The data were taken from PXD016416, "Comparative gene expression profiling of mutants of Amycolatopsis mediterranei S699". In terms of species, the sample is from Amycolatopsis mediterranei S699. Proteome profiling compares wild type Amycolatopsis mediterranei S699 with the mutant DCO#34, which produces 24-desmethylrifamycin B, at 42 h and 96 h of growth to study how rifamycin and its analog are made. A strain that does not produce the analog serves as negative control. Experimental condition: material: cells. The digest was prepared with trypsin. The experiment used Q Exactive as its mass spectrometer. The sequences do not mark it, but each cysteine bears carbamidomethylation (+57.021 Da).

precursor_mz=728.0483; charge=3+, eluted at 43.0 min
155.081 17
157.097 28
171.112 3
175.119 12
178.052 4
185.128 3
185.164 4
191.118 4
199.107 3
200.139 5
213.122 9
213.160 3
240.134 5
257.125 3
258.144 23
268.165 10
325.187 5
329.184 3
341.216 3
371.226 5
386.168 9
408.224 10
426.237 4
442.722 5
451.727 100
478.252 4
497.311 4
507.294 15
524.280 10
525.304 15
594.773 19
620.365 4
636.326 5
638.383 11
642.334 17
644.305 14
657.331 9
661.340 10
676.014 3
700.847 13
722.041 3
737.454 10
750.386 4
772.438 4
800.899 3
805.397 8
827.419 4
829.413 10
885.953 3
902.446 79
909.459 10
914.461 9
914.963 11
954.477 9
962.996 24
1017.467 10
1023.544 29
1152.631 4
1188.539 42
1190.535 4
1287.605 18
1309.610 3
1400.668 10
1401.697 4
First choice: GVTPGLGTVLVGNDPGSHSYVR, 99%
Molecular formula: C95H152N28O31 | Mass error: +2.4 ppm | Matched intensity: 80% | Bonds covered: 16 of 21 | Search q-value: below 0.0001 | Protein match: Bifunctional protein FolD (folD, A0A9R0U681) | Organism: Amycolatopsis mediterranei | Order not shown by the fragments: G1-V2, G12-N13, G16-S17, S19-V21
Peak assignments: 451.727 -> y8 2+ | 902.446 -> y8 | 1188.539 -> y11 | 157.097 -> b2 | 962.996 -> y19 2+ | 258.144 -> b3 | 594.773 -> y11 2+ | 1287.605 -> y12 | 155.081 -> PG internal | 642.334 -> y19 3+ | 525.304 -> b6 | 507.294 -> b6-H2O | 644.305 -> y12 2+ | 700.847 -> y13 2+ | 175.119 -> y1 | 914.963 -> y18 2+ iso1 | 1400.668 -> y13 | 661.340 -> y5 | 829.413 -> y16 2+ | 268.165 -> PGL internal | 524.280 -> y4 | 1017.467 -> y9 | 914.461 -> y18 2+ | 954.477 -> y19-NH3 2+ | 386.168 -> VGND internal | 805.397 -> y7 | 442.722 -> y8-H2O 2+ | 240.134 -> b3-H2O | 371.226 -> LGTV internal | 325.187 -> PGLG internal | 185.164 -> VL-CO internal | 750.386 -> y14 2+ | 497.311 -> a6 | 426.237 -> PGLGT internal | 213.160 -> VL internal | 885.953 -> y17 2+ | 676.014 -> y20 3+ | 171.112 -> GL internal | 199.107 -> TP internal | 800.899 -> y15 2+ | 722.041 -> parent-H2O 3+